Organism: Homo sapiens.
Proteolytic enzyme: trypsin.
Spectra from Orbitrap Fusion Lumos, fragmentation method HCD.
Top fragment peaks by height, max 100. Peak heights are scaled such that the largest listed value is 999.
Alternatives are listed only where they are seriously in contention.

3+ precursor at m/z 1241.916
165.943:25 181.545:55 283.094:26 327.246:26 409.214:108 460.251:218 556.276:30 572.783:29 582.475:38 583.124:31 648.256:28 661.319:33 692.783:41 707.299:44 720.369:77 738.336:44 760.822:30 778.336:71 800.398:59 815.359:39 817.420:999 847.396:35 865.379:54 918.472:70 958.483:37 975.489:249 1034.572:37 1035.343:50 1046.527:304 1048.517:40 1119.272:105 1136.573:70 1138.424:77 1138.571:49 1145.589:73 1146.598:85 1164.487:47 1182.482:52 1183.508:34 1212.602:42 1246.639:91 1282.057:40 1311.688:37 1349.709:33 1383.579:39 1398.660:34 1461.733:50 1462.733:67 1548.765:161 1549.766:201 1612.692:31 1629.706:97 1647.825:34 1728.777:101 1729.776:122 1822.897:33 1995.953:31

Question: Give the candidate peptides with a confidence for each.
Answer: KTSTEC(cam)ASSTENSFVVSSSSVSNTTVAGTPPYPTSR [almost certain]

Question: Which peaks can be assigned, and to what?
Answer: y7+ 817.420 | y10+ 1046.527 | y9+ 975.489 | y4+ 460.251 | y15+ iso1 1549.766 | y15+ 1548.765 | b16+ iso1 1729.776 | y7++ 409.214 | b16+ 1728.777 | b15+ 1629.706 | y12+ 1246.639 | y11+ iso1 1146.598 | y6+ 720.369 | y11+ 1145.589 | b7+ 778.336 | y8+ 918.472 | y14+ iso1 1462.733 | y7-NH3+ 800.398 | b8+ 865.379 | b11+ 1182.482 | y14+ 1461.733 | b11-H2O+ 1164.487 | b6+ 707.299 | b13+ 1383.579 | b15++ 815.359 | y16+ 1647.825 | y20+ 1995.953 | b15-NH3+ 1612.692 | internal-PPYPT 556.276